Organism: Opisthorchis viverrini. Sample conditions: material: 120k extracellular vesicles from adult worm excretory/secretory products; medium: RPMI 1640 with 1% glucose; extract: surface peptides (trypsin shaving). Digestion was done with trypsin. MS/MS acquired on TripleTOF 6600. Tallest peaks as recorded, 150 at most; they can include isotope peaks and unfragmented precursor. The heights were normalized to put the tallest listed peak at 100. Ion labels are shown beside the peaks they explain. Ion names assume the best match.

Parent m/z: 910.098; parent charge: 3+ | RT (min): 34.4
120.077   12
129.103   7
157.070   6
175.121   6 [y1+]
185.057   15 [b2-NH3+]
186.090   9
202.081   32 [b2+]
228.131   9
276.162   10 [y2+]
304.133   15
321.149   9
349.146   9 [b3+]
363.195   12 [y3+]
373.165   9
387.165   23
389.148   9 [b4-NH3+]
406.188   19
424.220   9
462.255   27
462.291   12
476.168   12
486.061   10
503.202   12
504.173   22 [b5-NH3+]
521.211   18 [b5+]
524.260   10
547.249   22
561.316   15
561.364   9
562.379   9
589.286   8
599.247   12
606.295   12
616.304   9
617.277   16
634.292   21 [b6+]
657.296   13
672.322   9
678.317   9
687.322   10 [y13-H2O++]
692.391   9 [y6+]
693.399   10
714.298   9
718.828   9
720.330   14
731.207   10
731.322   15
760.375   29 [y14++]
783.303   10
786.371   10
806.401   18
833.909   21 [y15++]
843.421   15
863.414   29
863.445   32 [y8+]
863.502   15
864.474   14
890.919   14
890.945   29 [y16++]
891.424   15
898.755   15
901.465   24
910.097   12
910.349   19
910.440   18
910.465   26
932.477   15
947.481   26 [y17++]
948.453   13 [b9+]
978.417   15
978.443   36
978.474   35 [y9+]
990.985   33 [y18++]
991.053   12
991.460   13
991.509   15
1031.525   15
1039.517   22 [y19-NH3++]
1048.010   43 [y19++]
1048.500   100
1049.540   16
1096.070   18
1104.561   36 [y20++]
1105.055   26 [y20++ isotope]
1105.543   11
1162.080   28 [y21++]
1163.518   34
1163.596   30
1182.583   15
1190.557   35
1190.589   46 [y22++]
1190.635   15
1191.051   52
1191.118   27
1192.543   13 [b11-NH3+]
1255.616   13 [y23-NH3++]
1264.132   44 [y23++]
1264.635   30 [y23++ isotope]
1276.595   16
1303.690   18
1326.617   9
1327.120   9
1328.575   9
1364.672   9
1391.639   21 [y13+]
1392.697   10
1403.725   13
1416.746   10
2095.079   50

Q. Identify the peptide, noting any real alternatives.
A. SNFGDLNSLNFKDLNADGNMVVSTR - almost certain, 99%

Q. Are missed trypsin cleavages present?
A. 1 found, after K12.

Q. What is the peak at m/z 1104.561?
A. Assignment for m/z 1104.561: y20++, i.e. the last 20 residues (LNSLNFKDLNADGNMVVSTR), charge 2+.